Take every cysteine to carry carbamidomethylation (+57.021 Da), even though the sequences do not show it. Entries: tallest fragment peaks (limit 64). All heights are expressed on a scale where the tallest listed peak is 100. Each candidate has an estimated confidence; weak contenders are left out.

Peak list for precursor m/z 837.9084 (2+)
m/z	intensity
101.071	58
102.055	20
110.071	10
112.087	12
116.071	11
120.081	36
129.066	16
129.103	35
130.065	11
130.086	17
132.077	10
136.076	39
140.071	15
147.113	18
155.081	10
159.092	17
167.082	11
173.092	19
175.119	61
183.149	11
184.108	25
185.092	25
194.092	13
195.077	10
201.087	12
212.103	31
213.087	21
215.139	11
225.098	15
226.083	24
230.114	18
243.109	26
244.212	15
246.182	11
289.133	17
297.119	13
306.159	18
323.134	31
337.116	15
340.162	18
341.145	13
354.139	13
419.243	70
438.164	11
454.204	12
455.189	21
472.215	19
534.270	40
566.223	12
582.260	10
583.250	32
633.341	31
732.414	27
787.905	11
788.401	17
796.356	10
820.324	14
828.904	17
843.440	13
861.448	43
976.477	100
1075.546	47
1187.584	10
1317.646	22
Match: QTQNQVDEVVDIMR
P(correct): 99%
Also possible: nothing close
Share of listed intensity explained: 58%
Backbone bonds with an ion: 12 of 13
Protein: Vesicle-associated membrane protein 3 (VAMP3, Q15836)
Residues: 17-30
Organism: Homo sapiens
Stretches of unproven order: Q1-T2
Peak annotations: a1 = 101.071 | immonium E = 102.055 | immonium R-NH3 = 112.087 | y1 = 175.119 | b2-H2O = 212.103 | b2-NH3 = 213.087 | b2 = 230.114 | internal QN = 243.109 | y2-NH3 = 289.133 | y2 = 306.159 | b3-H2O = 340.162 | b3-NH3 = 341.145 | y3 = 419.243 | b4-H2O = 454.204 | b4-NH3 = 455.189 | b4 = 472.215 | y4 = 534.270 | b5-H2O = 582.260 | b5-NH3 = 583.250 | y5 = 633.341 | y6 = 732.414 | b7-H2O = 796.356 | parent-H2O^2+ = 828.904 | y7-H2O = 843.440 | y7 = 861.448 | y8 = 976.477 | y9 = 1075.546 | y11 = 1317.646

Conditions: The sample was obtained from Homo sapiens. The sample: material: primary macrophages; treatment: uninfected; time: 6 h; extract: phosphopeptide enrichment (iron affinity); method: Q Exactive positive DDA top10 HCD, 110 min gradient. Precursor fragmentation: HCD.